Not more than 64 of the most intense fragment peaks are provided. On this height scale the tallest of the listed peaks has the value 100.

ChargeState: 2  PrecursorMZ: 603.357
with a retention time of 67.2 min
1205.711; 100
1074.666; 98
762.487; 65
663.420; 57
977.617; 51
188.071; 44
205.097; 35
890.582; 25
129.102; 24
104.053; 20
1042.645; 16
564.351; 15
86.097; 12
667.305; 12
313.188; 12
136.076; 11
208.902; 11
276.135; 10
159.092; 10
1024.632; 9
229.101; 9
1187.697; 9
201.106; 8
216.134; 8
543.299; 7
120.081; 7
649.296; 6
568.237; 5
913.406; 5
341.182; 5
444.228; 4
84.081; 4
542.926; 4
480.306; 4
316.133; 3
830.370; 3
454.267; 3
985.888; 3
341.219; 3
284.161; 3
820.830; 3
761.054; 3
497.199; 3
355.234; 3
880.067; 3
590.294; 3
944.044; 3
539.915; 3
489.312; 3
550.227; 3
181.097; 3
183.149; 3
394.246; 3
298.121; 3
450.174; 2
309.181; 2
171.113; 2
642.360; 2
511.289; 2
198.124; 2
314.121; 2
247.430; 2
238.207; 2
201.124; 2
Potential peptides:
#1 MPSKVVILRY (99%)
Monoisotopic mass: 1204.7002 Da
Explained intensity: 67%
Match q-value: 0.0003
Organism: Homo sapiens
Precursor neutral mass: 1204.699 Da
Order not fixed by the main ion series: I7-R9
Peak labels: imm. K-NH3 = 84.081, imm. L/I = 86.097, imm. M = 104.053, imm. Y = 136.076, SK-H2O internal = 198.124, a2 = 201.106, SK internal = 216.134, b2 = 229.101, b3-H2O = 298.121, PSK internal = 313.188, b3 = 316.133, b4 = 444.228, y8-H2O++ = 480.306, y8++ = 489.312, b5 = 543.299, y4 = 564.351, b6 = 642.360, y5 = 663.420, y6 = 762.487, y7 = 890.582, y8 = 977.617, b9 = 1024.632, y9 = 1074.666, precursor = 1205.711
Another precursor seems to contribute: EEHTAVYTAW [z=2] - y1 = 205.097, y2 = 276.135, b4 = 497.199, b5 = 568.237, b6 = 667.305, b7 = 830.370

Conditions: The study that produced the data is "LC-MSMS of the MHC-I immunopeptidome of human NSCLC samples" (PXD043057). The sample under study is from Homo sapiens. Sample details: material: lung tumor tissue; clinical group: non-small cell lung carcinoma; extract: MHC class I immunoprecipitation (W6/32), eluted peptides. The peptides went into the measurement without being digested by a protease. MS/MS acquired on orbitrap.